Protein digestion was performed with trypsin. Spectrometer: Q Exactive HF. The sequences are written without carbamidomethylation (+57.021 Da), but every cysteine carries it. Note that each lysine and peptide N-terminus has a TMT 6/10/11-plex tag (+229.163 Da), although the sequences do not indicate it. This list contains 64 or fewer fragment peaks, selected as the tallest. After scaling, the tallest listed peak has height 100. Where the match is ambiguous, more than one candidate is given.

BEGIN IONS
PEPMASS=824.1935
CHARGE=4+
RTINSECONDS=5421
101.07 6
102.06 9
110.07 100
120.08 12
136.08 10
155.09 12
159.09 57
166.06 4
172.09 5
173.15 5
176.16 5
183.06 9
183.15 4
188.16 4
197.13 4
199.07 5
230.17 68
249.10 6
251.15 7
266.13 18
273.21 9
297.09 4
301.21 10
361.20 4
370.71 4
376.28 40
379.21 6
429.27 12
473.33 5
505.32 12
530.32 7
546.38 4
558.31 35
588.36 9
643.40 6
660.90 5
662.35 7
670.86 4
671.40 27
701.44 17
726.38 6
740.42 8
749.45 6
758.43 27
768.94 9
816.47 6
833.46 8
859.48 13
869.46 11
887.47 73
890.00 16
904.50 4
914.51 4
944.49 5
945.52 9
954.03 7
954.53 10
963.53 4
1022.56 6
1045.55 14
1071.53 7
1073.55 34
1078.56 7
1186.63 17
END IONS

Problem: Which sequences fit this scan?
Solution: {"AQELSEWIHQLESEKFDLM[+15.9949]EK": "secure, 99%"}

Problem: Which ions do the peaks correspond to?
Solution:
| m/z | ion |
|---|---|
| 101.07 | immonium Q |
| 102.06 | immonium E |
| 110.07 | immonium H |
| 120.08 | immonium F |
| 159.09 | immonium W |
| 230.17 | tag ion |
| 251.15 | internal IH |
| 266.13 | internal HQ |
| 273.21 | a1 |
| 301.21 | b1 |
| 376.28 | y1 |
| 379.21 | internal IHQ |
| 429.27 | b2 |
| 505.32 | y2 |
| 530.32 | a3 |
| 558.31 | b3 |
| 588.36 | y3-64 |
| 643.40 | a4 |
| 662.35 | b9(2+) |
| 671.40 | b4 |
| 701.44 | y4-64 |
| 726.38 | b10(2+) |
| 740.42 | b5-18 |
| 758.43 | b5 |
| 816.47 | y5-64 |
| 859.48 | a6 |
| 869.46 | b6-18 |
| 887.47 | b6 |
| 963.53 | y6-64 |
| 1045.55 | y13-18(2+) |
| 1073.55 | b7 |
| 1186.63 | b8 |

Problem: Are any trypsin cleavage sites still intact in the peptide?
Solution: 1 left uncut: after K15.

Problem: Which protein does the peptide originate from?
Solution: Troponin T, slow skeletal muscle (Tnnt1, O88346), residues 207 to 227.